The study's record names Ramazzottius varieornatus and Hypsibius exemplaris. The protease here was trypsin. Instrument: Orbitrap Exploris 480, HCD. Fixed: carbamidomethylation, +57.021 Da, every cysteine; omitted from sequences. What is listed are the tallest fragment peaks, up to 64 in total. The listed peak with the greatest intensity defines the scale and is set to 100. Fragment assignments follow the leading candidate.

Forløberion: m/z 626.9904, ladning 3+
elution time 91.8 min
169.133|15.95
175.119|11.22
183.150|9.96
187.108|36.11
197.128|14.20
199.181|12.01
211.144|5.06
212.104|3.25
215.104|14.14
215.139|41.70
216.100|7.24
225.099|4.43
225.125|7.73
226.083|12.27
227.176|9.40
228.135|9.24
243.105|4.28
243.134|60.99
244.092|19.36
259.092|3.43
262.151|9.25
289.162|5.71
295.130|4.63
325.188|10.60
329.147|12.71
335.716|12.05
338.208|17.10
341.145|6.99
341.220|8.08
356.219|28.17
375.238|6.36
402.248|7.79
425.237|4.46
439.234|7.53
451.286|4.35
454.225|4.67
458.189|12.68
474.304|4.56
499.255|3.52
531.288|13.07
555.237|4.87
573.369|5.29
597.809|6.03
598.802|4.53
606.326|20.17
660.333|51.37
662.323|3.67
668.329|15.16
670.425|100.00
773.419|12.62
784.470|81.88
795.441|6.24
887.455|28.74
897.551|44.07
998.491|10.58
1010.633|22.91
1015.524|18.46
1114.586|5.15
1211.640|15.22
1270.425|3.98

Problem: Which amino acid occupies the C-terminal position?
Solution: Arginine (R)

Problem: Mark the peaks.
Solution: 175.12 -> y1 +R | 289.16 -> y2 +N | 402.25 -> y3 +I | 531.29 -> y4 +E | 660.33 -> y5 +E | 773.42 -> y6 +I | 887.46 -> y7 +N | 1015.52 -> y8 +Q | 1114.59 -> y9 +V | 1211.64 -> y10 +P | 606.33 -> y10++ | 215.10 -> b2 +DV | 329.15 -> b3 +N | 458.19 -> b4 +E | 555.24 -> b5 +P | 668.33 -> b6 +L | 998.49 -> y8-NH3 | 499.26 -> y8-H2O++ | 597.81 -> y10-NH3++ | 187.11 -> a2 | 325.19 -> internal PVQ | 341.15 -> internal NEP | 439.23 -> internal PVQN

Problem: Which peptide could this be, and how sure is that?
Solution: DVNEPLPVQNIEEINR 99%
Likely interfering peptide: ELLLNPVVISR (2+, m/z 626.89): 243.13 -> b2 | 262.15 -> y2 | 356.22 -> b3 | 375.24 -> y3 | 474.30 -> y4 | 573.37 -> y5 | 670.43 -> y6 | 784.47 -> y7 | 897.55 -> y8 | 1010.63 -> y9